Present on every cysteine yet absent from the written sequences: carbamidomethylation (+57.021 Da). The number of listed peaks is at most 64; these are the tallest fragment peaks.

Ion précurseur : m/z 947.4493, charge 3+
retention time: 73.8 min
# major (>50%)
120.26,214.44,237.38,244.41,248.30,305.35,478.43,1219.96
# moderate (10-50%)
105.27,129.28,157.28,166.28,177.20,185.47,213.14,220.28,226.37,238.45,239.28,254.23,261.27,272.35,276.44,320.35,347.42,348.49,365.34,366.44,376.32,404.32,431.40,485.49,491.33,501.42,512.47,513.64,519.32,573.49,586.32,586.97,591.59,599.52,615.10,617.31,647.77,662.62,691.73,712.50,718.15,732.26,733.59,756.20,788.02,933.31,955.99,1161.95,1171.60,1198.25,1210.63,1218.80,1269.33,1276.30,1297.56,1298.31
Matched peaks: 120.26 -> imm F, 129.28 -> y1-18, 220.28 -> a2, 226.37 -> y2-18, 244.41 -> y2, 248.30 -> b2, 305.35 -> b3, 404.32 -> b4, 478.43 -> y8^2+, 485.49 -> y4, 501.42 -> b5-18, 519.32 -> b5, 691.73 -> y12-18^2+, 712.50 -> b13-18^2+ or y6-17, 1161.95 -> y20^2+, 1171.60 -> y10, 1297.56 -> y23^2+
ID: SCGVDFEVK(+43.01)AFASDITDPEEDKIPK (confidence 35%)

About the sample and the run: The sample was obtained from Mus musculus. Sample conditions: material: retina; genotype: RhoP23H/WT heterozygous; health: retinitis pigmentosa model (autosomal dominant). Proteins were proteolysed with trypsin. Note that the data were acquired on Orbitrap Fusion Lumos with HCD fragmentation. Fragment masses are of low resolution, good to about 0.5 m/z.